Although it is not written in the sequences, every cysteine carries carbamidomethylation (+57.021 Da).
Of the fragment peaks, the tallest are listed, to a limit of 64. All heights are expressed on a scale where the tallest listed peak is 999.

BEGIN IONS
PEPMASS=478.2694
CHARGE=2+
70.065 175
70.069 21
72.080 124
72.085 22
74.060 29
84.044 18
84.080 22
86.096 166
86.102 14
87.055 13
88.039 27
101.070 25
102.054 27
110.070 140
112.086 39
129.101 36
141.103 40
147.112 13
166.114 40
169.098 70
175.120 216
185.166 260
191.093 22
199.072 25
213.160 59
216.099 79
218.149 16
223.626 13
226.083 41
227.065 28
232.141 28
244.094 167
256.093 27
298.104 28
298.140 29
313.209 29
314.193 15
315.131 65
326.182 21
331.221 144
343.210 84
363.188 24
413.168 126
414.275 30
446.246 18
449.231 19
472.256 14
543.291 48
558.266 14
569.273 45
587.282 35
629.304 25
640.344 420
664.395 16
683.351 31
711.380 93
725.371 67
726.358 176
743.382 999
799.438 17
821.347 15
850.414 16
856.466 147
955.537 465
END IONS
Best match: VLPAEDRR (0.99)
Modifications: none; Molecular formula: C40H70N14O13; Theoretical neutral mass: 954.5247 Da; Intensity explained: 67%; From protein: histidine kinase (kdpD2, A0ABY3YWL3); Protein's organism: Streptomyces rimosus
Fragment matches: immonium P (70.07) | immonium V (72.08) | immonium E-H2O (84.04) | immonium L/I (86.10) | immonium D (88.04) | immonium E (102.05) | immonium R-NH3 (112.09) | PA-CO internal (141.10) | PA internal (169.10) | y1 (175.12) | a2 (185.17) | b2 (213.16) | PAE internal (298.14) | y2-H2O (313.21) | y2-NH3 (314.19) | y2 (331.22) | y6-H2O++ (363.19) | PAED internal (413.17) | y3 (446.25) | y4-NH3 (558.27) | PAEDR internal (569.27) | y5-NH3 (629.30) | y6-H2O (725.37) | y6-NH3 (726.36) | y6 (743.38) | y7 (856.47) | precursor (955.54)

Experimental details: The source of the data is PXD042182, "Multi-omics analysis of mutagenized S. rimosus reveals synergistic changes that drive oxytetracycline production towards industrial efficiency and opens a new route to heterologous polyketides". The sample originates from Streptomyces rimosus subsp. rimosus. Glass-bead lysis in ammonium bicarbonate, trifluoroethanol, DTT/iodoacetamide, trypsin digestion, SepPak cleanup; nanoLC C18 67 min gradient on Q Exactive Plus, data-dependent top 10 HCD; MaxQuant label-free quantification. Recorded for this sample: material: cells. The proteins were cleaved with trypsin. The software merged each recognised isotope cluster into one peak at charge 1.